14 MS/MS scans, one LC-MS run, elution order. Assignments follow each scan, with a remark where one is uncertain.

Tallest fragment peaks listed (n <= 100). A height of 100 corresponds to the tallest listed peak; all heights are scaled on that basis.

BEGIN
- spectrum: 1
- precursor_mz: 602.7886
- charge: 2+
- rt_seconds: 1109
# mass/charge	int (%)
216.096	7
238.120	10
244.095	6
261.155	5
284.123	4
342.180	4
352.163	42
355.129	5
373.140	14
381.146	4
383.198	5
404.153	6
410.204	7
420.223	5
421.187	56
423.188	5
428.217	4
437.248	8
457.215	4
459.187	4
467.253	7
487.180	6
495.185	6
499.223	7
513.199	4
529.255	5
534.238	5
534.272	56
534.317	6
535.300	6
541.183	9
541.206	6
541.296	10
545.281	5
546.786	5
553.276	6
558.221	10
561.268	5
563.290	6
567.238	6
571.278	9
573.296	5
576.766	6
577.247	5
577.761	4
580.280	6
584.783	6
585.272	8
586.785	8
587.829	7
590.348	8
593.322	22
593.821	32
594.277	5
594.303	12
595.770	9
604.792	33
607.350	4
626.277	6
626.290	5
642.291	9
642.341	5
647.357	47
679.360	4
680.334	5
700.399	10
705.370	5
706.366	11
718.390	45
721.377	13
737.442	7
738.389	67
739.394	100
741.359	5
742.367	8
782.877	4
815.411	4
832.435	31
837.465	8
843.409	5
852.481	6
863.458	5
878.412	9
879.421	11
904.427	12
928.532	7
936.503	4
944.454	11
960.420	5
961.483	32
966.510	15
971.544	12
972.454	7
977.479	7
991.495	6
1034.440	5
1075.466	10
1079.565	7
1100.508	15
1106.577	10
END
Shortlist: no peptide assigned

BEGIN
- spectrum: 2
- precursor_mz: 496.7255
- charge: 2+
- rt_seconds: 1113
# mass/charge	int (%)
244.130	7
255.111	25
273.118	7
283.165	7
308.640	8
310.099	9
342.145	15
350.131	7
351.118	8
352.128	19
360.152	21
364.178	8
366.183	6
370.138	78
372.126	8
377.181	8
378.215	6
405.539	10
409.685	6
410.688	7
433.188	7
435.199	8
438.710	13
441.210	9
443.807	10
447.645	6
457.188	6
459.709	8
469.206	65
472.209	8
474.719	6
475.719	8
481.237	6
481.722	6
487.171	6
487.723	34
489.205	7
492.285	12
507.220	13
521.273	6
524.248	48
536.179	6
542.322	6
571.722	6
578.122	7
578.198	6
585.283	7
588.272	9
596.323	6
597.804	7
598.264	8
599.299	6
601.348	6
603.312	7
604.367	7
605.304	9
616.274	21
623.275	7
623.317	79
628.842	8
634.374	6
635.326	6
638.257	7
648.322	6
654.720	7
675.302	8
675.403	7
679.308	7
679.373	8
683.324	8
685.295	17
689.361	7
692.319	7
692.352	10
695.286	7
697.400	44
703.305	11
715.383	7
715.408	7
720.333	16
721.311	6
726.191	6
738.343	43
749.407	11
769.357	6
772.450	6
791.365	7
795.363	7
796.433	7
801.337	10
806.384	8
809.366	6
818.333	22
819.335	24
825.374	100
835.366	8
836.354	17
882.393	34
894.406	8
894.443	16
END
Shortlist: unassigned

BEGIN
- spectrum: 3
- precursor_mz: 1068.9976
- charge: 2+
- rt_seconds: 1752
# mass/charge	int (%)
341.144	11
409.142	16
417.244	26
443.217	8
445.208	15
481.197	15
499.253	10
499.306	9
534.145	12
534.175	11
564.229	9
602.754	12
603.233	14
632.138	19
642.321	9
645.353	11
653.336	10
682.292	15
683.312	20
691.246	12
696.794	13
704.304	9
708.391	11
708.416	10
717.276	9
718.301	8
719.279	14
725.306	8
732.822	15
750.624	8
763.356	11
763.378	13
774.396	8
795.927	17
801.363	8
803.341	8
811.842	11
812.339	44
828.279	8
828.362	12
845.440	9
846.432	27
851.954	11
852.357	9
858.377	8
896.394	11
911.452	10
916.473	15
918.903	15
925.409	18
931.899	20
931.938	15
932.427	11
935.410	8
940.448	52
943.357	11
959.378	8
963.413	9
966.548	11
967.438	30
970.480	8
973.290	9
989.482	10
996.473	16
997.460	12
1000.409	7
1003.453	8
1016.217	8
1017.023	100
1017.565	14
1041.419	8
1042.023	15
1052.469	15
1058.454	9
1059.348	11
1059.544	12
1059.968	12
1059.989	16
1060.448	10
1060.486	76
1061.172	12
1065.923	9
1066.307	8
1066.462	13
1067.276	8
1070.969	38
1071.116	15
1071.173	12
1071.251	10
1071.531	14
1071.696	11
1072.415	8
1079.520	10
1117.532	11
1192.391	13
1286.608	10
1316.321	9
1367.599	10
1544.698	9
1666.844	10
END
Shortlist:
1) C[Carbamidomethyl]PK[Carbamidomethyl]C[Carbamidomethyl]NQNVYAAEEVAAAGK	0.75
Assignments: 417.244: y5, 645.353: y7, 774.396: y8, 845.440: y9, 916.473: y10, 1079.520: y11, 940.448: y17++, 603.233: b4, 717.276: b5, 959.378: b7, 1058.454: b8, 682.292: b11++, 896.394: b15++, 931.899: b16++, 967.438: b17++, 931.938: y17-NH3++, 1041.419: b8-NH3, 602.754: b9-NH3++, 852.357: b14-NH3++, 1059.989: precursor-H2O++, 1060.486: precursor-NH3++

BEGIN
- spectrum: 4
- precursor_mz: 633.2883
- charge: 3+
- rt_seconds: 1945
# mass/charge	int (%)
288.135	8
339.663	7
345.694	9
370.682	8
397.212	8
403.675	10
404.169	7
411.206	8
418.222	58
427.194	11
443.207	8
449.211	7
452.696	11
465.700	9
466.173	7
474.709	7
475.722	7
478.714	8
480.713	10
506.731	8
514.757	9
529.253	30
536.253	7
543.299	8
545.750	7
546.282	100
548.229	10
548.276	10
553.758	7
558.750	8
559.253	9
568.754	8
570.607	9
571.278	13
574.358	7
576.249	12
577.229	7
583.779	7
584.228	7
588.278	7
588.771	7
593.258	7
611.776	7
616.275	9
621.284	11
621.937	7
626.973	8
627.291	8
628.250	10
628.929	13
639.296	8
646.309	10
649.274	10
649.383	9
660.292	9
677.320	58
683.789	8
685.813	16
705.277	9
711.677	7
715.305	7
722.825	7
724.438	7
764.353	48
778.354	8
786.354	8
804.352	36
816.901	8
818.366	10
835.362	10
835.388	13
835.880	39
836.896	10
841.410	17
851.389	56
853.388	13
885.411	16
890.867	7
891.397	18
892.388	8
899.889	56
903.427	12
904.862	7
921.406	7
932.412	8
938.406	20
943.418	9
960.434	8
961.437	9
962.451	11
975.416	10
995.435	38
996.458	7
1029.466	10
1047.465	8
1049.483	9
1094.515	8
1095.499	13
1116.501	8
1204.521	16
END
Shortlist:
1) VENQT[Dehydrated]YSVGSSSMQGWR	0.65
2) VENQTYS[Dehydrated]VGSSSMQGWR	0.10
3) VE[Dehydrated]NQTYSVGSSSMQGWR	0.10
The site of the modification is ambiguous.
Assignments for the first candidate: 418.222: y3, 546.282: y4, 677.320: y5, 764.353: y6, 851.389: y7, 938.406: y8, 995.435: y9, 1094.515: y10, 778.354: y14++, 835.362: y15++, 899.889: y16++, 804.352: b7, 903.427: b8, 960.434: b9, 1047.465: b10, 529.253: y4-NH3, 660.292: y5-NH3, 921.406: y8-NH3, 891.397: y16-NH3++, 536.253: b5-H2O, 786.354: b7-H2O, 885.411: b8-H2O, 943.418: b9-NH3, 1029.466: b10-H2O, 1116.501: b11-H2O, 1204.521: b12-NH3, 627.291: precursor-H2O+++, 961.437: b9 iso1

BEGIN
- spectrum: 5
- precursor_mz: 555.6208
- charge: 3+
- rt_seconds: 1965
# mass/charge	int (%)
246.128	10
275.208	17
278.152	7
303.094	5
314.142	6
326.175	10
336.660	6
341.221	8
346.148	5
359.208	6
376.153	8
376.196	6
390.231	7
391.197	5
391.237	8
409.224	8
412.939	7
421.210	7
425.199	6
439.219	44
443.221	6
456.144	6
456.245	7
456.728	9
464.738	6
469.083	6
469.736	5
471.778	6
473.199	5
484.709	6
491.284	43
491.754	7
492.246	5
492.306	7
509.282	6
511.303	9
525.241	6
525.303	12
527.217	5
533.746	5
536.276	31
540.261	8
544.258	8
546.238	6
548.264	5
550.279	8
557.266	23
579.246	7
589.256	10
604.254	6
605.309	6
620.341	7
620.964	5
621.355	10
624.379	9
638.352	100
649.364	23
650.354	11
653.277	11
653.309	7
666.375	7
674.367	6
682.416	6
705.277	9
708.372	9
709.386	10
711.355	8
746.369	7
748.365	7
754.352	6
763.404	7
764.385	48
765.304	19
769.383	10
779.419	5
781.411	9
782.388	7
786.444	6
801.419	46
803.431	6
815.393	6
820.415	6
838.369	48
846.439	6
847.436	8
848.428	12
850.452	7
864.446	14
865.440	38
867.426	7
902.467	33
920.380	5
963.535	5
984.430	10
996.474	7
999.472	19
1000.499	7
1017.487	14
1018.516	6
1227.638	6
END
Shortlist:
1) KPTEPLD[Dehydrated]TYFTDKK	0.65
2) KPTEPLDT[Dehydrated]YFTDKK	0.10
The site of the modification is ambiguous.
Assignments for the first candidate: 275.208: y2, 390.231: y3, 491.284: y4, 638.352: y5, 801.419: y6, 902.467: y7, 999.472: y8, 605.309: y10++, 456.245: b4, 666.375: b6, 763.404: b7, 864.446: b8, 620.341: y5-H2O, 443.221: y7-NH3++, 548.264: y9-NH3++, 711.355: y12-H2O++, 439.219: b4-NH3, 536.276: b5-NH3, 649.364: b6-NH3, 746.369: b7-NH3, 846.439: b8-H2O, 847.436: b8-NH3, 492.246: internal FTDK, 527.217: internal YFTD

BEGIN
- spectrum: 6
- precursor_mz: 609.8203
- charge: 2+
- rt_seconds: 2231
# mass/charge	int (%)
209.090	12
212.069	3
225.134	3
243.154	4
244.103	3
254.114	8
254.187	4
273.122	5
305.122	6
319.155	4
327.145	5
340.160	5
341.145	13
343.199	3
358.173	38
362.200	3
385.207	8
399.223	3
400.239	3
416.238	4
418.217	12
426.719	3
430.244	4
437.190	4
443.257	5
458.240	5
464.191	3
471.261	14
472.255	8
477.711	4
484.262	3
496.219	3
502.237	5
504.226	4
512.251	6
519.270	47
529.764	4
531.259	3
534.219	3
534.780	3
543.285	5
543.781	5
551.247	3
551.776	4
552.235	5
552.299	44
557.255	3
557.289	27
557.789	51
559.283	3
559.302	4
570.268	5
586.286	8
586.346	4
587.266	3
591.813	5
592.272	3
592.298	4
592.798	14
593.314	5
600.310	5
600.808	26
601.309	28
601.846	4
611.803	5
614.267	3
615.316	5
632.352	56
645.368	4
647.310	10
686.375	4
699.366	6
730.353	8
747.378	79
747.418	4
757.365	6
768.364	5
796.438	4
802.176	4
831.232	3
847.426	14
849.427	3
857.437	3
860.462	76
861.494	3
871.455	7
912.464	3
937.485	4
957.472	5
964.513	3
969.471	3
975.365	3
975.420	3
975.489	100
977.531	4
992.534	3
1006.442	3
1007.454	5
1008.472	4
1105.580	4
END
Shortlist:
1) NKDIDLTGWR picked at isotope +1	0.99
Formula: C53H84N16O17
Theoretical neutral mass: 1216.6200 Da
Bond coverage: 8 of 9
Assignments: 418.217: y3, 519.270: y4, 632.352: y5, 747.378: y6, 860.462: y7, 975.489: y8, 552.299: y9++, 358.173: b3, 471.261: b4, 586.286: b5, 699.366: b6, 857.437: b8, 502.237: y4-NH3, 730.353: y6-NH3, 957.472: y8-H2O, 543.285: y9-H2O++, 543.781: y9-NH3++, 225.134: b2-H2O, 340.160: b3-H2O, 341.145: b3-NH3, 600.310: precursor-H2O++, 600.808: precursor-NH3++, 458.240: internal LTGW, 601.309: precursor-NH3++ iso1

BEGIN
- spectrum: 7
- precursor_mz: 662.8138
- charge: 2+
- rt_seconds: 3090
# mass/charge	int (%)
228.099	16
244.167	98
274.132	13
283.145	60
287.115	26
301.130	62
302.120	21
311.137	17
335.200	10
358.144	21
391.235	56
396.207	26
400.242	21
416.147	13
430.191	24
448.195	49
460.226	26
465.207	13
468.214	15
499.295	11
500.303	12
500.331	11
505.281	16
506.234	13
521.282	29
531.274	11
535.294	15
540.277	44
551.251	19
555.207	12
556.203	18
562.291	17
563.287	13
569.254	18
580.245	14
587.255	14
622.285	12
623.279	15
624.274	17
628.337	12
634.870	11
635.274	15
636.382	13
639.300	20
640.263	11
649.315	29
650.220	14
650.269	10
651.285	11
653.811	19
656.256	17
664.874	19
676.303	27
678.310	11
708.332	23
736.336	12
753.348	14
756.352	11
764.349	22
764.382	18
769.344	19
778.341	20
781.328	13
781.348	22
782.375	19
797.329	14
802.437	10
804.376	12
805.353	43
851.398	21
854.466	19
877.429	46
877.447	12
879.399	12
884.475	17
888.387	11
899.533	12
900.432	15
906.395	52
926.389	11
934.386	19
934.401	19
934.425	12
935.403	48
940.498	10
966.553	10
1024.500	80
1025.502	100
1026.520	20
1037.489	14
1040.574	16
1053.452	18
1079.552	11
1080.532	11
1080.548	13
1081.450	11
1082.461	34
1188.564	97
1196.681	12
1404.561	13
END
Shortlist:
1) HYFLDEQ[Deamidated]FPK	0.99
Formula: C64H85N13O18
Theoretical neutral mass: 1323.6136 Da
Bond coverage: 7 of 9
Assignments: 244.167: y2, 391.235: y3, 649.315: y5, 764.349: y6, 877.429: y7, 1024.500: y8, 301.130: b2, 448.195: b3, 676.303: b5, 805.353: b6, 934.401: b7, 1081.450: b8, 430.191: b3-H2O, 906.395: a7, 653.811: precursor-H2O++, 1025.502: y8 iso1

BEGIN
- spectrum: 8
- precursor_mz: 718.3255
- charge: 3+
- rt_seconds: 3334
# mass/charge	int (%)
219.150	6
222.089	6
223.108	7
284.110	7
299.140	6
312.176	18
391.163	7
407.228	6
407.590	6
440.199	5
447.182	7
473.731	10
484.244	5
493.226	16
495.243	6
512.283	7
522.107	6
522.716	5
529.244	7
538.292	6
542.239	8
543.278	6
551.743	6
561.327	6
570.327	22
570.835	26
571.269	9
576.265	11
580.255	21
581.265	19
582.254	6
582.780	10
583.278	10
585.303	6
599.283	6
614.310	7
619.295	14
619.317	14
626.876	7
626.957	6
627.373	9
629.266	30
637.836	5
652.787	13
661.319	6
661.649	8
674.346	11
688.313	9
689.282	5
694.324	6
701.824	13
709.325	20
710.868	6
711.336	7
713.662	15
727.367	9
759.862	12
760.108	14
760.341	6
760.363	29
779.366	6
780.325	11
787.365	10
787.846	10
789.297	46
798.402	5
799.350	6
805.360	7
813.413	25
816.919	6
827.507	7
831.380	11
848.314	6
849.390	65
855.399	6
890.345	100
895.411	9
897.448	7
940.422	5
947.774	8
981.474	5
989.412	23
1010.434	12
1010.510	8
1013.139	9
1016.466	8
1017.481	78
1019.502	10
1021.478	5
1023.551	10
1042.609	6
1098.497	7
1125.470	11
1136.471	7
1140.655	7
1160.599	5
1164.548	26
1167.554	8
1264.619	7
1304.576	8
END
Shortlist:
1) C[Pyro-carbamidomethyl]IVHSPTAPAFVTC[Carbamidomethyl]SDDHR	0.70
Assignments: 312.176: y2, 542.239: y4, 629.266: y5, 789.297: y6, 890.345: y7, 989.412: y8, 1136.471: y9, 1304.576: y11, 652.787: y11++, 688.313: y12++, 787.365: y14++, 493.226: b4, 580.255: b5, 849.390: b8, 473.731: b9++, 1017.481: b10, 1164.548: b11, 582.780: b11++, 940.422: y17-NH3++, 760.341: b7-H2O, 831.380: b8-H2O, 585.303: internal PTAPAF, 583.278: b11++ iso1

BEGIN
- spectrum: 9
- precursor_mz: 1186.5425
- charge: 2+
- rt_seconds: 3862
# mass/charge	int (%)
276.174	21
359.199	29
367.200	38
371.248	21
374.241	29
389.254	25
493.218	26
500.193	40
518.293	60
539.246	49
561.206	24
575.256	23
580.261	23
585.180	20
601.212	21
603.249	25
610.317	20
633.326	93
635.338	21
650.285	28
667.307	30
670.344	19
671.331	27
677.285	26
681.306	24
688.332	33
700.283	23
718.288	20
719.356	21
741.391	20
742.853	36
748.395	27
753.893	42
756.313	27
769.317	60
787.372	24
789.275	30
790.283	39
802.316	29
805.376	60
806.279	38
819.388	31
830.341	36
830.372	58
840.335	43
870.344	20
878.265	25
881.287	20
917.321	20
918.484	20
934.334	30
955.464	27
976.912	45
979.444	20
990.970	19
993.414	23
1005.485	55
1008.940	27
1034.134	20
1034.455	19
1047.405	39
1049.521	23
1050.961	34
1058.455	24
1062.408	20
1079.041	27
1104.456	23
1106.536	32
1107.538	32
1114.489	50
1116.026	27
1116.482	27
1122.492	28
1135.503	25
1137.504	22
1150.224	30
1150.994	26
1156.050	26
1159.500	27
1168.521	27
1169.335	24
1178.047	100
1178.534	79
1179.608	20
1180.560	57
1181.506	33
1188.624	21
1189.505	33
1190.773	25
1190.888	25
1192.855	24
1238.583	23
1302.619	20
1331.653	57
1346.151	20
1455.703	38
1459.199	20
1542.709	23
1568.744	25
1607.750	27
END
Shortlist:
1) KFLEDGDTVTM[Oxidation]TGFYQGN[Deamidated]GFK	0.25
2) KFLEDGDTVTM[Oxidation]TGFYQ[Deamidated]GNGFK	0.10
Assignments for the first candidate: 1122.492: y20++, 276.174: b2, 389.254: b3, 518.293: b4, 633.326: b5, 805.376: b7, 1005.485: b9, 1106.536: b10, 371.248: b3-H2O, 787.372: b7-H2O, 1178.047: precursor-NH3++, 1107.538: b10 iso1

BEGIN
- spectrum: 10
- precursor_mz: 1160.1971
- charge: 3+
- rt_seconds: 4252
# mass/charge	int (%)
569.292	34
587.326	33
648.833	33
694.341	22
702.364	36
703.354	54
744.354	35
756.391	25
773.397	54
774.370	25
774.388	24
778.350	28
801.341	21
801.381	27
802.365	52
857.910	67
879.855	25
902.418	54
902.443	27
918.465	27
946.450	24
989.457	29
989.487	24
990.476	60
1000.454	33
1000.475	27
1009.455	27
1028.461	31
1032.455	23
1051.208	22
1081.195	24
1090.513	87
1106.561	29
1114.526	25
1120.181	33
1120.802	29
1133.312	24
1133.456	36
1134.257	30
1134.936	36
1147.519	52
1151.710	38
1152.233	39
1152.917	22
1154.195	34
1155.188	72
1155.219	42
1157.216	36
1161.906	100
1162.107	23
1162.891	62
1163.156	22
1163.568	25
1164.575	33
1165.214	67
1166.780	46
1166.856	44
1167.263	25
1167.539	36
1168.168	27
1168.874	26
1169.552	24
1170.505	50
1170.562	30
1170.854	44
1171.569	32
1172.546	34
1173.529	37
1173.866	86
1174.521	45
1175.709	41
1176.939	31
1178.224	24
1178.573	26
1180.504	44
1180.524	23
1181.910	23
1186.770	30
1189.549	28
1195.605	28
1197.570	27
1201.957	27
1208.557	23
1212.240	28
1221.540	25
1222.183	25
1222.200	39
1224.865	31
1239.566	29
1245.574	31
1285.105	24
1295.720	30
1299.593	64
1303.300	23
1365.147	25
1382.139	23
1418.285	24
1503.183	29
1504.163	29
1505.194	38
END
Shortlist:
1) S[Formyl]VIIHDC[Carbamidomethyl]GKVDYADLSSQYYFSEADIGQNR	0.30
Assignments: 587.326: y5, 702.364: y6, 773.397: y7, 902.443: y8, 989.457: y9, 1299.593: y11, 1032.455: y18++, 1285.105: y22++, 569.292: b10++, 801.381: b14++, 857.910: b15++, 1090.513: b19++, 1245.574: b21++, 1503.183: b26++, 1000.454: b18-NH3++, 1154.195: precursor-H2O+++

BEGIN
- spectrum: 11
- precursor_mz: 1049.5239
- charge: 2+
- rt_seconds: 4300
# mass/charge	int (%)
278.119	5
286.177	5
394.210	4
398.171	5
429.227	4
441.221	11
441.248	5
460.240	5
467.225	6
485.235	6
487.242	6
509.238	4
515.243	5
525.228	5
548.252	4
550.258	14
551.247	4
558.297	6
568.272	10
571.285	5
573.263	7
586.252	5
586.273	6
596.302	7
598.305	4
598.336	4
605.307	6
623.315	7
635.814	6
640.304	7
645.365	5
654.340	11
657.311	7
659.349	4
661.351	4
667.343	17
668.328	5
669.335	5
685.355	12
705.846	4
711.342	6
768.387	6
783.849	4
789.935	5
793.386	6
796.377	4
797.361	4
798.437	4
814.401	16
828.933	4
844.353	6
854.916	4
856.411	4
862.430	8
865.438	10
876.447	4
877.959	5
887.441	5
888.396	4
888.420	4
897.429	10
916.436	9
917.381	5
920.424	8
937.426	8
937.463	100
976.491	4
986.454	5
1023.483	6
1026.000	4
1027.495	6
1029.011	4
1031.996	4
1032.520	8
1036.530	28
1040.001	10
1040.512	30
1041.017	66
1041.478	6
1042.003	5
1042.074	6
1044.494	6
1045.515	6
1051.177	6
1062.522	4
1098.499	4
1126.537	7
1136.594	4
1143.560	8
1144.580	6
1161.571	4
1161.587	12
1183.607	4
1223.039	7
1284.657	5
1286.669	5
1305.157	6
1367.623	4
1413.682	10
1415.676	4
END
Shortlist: unknown

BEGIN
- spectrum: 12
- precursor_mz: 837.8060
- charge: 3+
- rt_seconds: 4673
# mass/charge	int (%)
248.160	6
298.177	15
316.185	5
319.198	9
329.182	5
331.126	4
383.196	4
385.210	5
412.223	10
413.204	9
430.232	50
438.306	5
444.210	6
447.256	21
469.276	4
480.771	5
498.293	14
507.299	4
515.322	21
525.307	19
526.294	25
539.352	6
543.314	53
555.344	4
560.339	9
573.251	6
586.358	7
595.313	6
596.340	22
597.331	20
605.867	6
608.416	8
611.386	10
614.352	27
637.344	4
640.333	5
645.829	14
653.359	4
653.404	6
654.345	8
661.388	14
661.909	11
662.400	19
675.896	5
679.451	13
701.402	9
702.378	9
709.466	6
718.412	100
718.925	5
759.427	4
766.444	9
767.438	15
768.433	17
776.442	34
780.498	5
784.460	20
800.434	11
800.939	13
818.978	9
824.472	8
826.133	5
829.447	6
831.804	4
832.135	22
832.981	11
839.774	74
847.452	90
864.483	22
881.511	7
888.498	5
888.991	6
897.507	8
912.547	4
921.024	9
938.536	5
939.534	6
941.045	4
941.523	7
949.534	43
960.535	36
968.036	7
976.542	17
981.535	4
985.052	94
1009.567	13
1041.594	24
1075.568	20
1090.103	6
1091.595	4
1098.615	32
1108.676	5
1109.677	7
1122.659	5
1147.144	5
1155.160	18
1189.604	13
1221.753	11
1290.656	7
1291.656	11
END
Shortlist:
1) TTLNIAGIKPLVTNDLEGTLQATK	0.75
Assignments: 248.160: y2, 319.198: y3, 447.256: y4, 560.339: y5, 661.388: y6, 718.412: y7, 847.452: y8, 960.535: y9, 480.771: y9++, 1075.568: y10, 1189.604: y11, 595.313: y11++, 1290.656: y12, 645.829: y12++, 800.434: y15++, 864.483: y16++, 921.024: y17++, 949.534: y18++, 985.052: y19++, 1041.594: y20++, 1098.615: y21++, 1155.160: y22++, 316.185: b3, 430.232: b4, 543.314: b5, 614.352: b6, 784.460: b8, 912.547: b9, 1221.753: b12, 611.386: b12++, 661.909: b13++, 718.925: b14++, 776.442: b15++, 832.981: b16++, 897.507: b17++, 976.542: b19++, 829.447: y8-H2O, 1090.103: y21-NH3++, 298.177: b3-H2O, 412.223: b4-H2O, 413.204: b4-NH3, 525.307: b5-H2O, 526.294: b5-NH3, 596.340: b6-H2O, 597.331: b6-NH3, 653.359: b7-H2O, 654.345: b7-NH3, 766.444: b8-H2O, 767.438: b8-NH3, 824.472: b16-NH3++, 888.498: b17-H2O++, 888.991: b17-NH3++, 968.036: b19-NH3++, 515.322: a5, 586.358: a6, 831.804: precursor-H2O+++, 832.135: precursor-NH3+++, 329.182: internal TLN, 331.126: internal TND, 438.306: internal KPLV, 444.210: internal TNDL, 640.333: internal PLVTND, 800.939: y15++ iso1, 1291.656: y12 iso1

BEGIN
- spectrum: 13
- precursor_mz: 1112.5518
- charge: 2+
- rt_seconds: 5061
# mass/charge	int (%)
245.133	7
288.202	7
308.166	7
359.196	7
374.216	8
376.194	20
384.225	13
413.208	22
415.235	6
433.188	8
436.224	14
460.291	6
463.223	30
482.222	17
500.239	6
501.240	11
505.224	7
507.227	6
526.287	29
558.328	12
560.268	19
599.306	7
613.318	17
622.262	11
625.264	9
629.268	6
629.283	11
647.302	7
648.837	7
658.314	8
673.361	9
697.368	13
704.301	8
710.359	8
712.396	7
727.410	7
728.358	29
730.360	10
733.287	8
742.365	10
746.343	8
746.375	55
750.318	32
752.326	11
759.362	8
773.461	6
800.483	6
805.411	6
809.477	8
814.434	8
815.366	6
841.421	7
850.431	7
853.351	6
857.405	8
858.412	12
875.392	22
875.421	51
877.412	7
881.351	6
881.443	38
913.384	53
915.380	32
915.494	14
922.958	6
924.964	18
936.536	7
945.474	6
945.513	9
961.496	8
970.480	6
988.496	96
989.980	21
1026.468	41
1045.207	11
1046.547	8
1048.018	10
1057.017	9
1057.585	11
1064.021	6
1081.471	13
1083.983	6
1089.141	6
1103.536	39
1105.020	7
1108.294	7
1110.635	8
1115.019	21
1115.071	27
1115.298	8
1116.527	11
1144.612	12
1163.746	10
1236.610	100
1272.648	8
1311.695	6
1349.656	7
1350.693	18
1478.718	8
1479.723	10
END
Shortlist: no confident match

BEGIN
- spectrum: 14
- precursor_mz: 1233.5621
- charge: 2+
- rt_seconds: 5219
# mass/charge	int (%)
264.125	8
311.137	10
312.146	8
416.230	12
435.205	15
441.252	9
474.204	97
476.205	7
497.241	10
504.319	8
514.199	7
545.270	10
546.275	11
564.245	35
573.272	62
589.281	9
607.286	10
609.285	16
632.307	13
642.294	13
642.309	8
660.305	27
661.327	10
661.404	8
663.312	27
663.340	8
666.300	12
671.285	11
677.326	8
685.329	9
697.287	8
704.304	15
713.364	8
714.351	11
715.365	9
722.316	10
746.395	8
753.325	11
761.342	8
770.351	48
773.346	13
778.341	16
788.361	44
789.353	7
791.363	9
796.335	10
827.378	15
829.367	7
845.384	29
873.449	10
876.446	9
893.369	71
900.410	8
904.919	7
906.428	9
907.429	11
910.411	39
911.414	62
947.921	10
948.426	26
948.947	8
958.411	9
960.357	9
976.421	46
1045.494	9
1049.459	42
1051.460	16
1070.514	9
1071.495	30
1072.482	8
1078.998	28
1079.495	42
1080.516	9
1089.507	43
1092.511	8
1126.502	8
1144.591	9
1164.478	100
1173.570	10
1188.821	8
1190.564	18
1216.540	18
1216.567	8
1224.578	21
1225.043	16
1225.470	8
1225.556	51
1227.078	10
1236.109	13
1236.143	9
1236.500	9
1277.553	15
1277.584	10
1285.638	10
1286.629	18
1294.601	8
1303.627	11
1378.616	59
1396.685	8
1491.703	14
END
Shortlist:
1) YFYVAQ[Deamidated]GMLTIDGIDDVEEMR	0.75
Assignments: 435.205: y3, 564.245: y4, 663.312: y5, 778.341: y6, 893.369: y7, 311.137: b2, 474.204: b3, 573.272: b4, 773.346: b6, 1225.043: precursor-NH3++

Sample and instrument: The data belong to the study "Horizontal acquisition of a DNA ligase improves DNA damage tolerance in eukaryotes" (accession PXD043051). The sample derives from Adineta vaga. Conditions of this sample: material: whole animal soluble protein extract. Proteins were subjected to digestion with trypsin. Mass spectrometer used: timsTOF Pro.